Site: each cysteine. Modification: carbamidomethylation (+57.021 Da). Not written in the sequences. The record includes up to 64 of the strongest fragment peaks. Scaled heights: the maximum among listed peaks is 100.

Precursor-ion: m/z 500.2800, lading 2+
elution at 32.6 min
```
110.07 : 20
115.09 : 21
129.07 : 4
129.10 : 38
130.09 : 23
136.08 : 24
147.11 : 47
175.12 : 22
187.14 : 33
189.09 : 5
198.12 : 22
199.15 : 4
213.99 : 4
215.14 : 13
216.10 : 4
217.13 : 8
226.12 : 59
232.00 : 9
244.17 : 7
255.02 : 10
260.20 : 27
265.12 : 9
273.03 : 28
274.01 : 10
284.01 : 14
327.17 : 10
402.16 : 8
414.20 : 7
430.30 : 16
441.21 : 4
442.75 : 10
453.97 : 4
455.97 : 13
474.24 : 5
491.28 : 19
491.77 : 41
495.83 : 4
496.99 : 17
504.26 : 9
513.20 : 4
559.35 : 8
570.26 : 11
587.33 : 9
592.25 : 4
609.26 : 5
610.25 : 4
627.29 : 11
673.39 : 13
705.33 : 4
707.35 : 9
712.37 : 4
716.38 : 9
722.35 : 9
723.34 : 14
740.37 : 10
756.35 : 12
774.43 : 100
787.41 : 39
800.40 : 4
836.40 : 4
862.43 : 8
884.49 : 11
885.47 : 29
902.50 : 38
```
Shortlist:
* PQTNEGILK, 0.99
Chemical formula: C43H74N12O15
Theoretical neutral mass: 998.5397 Da
Share of listed intensity explained: 60%
Backbone bonds with an ion: 8 of 8
Fragment matches:
y1-H2O	129.10
y1-NH3	130.09
y1	147.11
a2	198.12
TN internal	216.10
b2	226.12
y2	260.20
b3	327.17
TNEG internal	402.16
NEGI internal	414.20
y4	430.30
b4	441.21
y8-H2O++	442.75
parent-H2O++	491.28
parent-NH3++	491.77
y5	559.35
b5	570.26
b6-H2O	609.26
b6-NH3	610.25
b6	627.29
y6	673.39
a7	712.37
b7-H2O	722.35
b7-NH3	723.34
b7	740.37
y7	774.43
y8-H2O	884.49
y8-NH3	885.47
y8	902.50

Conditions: The sample under study is from Homo sapiens. The data were collected using HCD fragmentation.